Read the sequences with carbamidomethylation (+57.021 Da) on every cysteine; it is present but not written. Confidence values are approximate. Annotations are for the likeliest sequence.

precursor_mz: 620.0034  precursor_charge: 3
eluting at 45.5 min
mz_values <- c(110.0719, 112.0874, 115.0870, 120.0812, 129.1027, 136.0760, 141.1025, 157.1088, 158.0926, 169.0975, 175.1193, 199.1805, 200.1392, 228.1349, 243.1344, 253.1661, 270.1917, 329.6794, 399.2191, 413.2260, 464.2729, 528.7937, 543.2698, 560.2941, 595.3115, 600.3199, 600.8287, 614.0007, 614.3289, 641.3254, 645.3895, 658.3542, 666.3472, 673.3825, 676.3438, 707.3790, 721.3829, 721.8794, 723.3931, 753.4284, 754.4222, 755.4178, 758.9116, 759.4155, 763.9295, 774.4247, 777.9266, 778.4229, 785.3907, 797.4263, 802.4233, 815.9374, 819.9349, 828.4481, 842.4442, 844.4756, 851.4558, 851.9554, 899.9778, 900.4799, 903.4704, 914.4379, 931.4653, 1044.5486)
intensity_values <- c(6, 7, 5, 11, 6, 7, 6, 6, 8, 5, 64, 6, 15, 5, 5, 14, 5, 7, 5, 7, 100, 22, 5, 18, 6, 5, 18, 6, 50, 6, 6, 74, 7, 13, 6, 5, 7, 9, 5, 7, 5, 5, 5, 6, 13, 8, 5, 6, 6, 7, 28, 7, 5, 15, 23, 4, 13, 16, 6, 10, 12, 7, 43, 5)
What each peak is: 175.1193 -> y1 +R | 658.3542 -> y6 | 329.6794 -> y6^2+ | 464.2729 -> y8^2+ +LR | 528.7937 -> y9^2+ +E | 723.3931 -> y12^2+ +FLE | 758.9116 -> y13^2+ +A | 815.9374 -> y14^2+ +N | 851.4558 -> y15^2+ +A | 413.2260 -> b4 | 560.2941 -> b5 +F | 673.3825 -> b6 +L | 802.4233 -> b7 +E | 931.4653 -> b8 +E | 1044.5486 -> b9 +L | 600.8287 -> b10^2+ +R | 721.3829 -> b13^2+ +PGS | 777.9266 -> b14^2+ +L | 842.4442 -> b15^2+ +E | 157.1088 -> y1-H2O | 158.0926 -> y1-NH3 | 641.3254 -> y6-NH3 | 797.4263 -> y7-NH3 | 399.2191 -> y7-NH3^2+ | 543.2698 -> b5-NH3 | 785.3907 -> b7-NH3 | 914.4379 -> b8-NH3 | 774.4247 -> a7 | 903.4704 -> a8 | 614.0007 -> precursor-H2O^3+ | 614.3289 -> precursor-NH3^3+ | 243.1344 -> internal LE | 270.1917 -> internal LR | 112.0874 -> Imm-R-NH3 | 120.0812 -> Imm-F | 721.8794 -> b13^2+ isotope | 759.4155 -> y13^2+ isotope | 778.4229 -> b14^2+ isotope | 851.9554 -> y15^2+ isotope
Sequence: RANAFLEELRPGSLER (firm, 99%)
Formula: C80H132N26O25 | Matched intensity: 78% | Precursor neutral mass: 1856.988 Da | Stretches of unproven order: P11-S13

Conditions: Taxonomy: Homo sapiens. The proteins had been digested by trypsin. Fragmentation was carried out by HCD.